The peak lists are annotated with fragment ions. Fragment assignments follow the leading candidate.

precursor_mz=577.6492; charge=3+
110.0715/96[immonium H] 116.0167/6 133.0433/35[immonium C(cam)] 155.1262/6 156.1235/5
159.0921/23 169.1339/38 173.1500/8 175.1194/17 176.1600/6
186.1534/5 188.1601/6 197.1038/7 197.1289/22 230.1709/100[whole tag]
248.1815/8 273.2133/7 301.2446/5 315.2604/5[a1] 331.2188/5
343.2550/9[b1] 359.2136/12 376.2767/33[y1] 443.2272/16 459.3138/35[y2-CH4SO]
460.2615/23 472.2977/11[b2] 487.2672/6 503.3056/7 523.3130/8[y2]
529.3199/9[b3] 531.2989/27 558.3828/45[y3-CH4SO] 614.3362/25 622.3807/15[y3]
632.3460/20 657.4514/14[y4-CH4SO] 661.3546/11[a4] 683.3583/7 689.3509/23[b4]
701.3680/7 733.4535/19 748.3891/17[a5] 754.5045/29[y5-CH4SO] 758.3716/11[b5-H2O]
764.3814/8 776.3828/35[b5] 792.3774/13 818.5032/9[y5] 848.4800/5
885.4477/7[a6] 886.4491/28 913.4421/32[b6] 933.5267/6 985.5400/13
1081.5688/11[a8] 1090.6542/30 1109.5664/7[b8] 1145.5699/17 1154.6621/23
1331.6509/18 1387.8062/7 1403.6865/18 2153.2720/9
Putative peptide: [TMT6plex]-LEGC[Carbamidomethyl]SHPVVM[Oxidation]K[TMT6plex] (confident)
Modified residues: a TMT 6/10/11-plex tag on the N-terminus, carbamidomethylation on C4, oxidation on M10 and a TMT 6/10/11-plex tag on K11 | Error: -0.2 ppm | Protein's organism: Homo sapiens

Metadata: Taxon: Homo sapiens. Sample details: strain: iPSC line with NKX2-1 GFP and SFTPC tdTomato reporters; material: iPSC-derived alveolar epithelial type 2 cells; genotype: doxycycline-inducible KRAS G12D in AAVS1; extract: whole proteome; tmt mix: doxycycline vs vehicle. Proteins were subjected to digestion with trypsin. Which instrument? Q Exactive HF-X. Where isotope peaks gave a fragment's charge, it was converted to its singly charged m/z.